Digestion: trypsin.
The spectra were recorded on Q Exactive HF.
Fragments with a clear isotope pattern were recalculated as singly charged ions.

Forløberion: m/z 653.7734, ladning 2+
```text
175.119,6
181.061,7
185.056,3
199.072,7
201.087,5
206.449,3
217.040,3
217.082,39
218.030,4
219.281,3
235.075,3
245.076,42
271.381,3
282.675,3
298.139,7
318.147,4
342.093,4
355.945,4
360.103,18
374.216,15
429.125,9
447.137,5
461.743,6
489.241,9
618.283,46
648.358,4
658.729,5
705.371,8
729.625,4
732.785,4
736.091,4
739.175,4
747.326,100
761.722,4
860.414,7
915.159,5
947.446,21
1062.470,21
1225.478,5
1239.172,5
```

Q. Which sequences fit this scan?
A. DEDSLEEDAQR - firm, 99%

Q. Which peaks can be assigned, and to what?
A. 747.33 is y6, 618.28 is y5, 245.08 is b2, 217.08 is a2, 947.45 is y8, 1062.47 is y9, 360.10 is b3, 374.22 is y3, 489.24 is y4, 429.13 is b4-H2O, 860.41 is y7, 175.12 is y1, 447.14 is b4, 342.09 is b3-H2O

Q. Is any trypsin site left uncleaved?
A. Count: 0.

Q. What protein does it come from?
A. NAC-alpha domain-containing protein 1 (Nacad, Q5SWP3), residues 1265 to 1275.

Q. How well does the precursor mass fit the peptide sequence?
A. From the calculated m/z, 653.7733, an error of +0.1 ppm follows.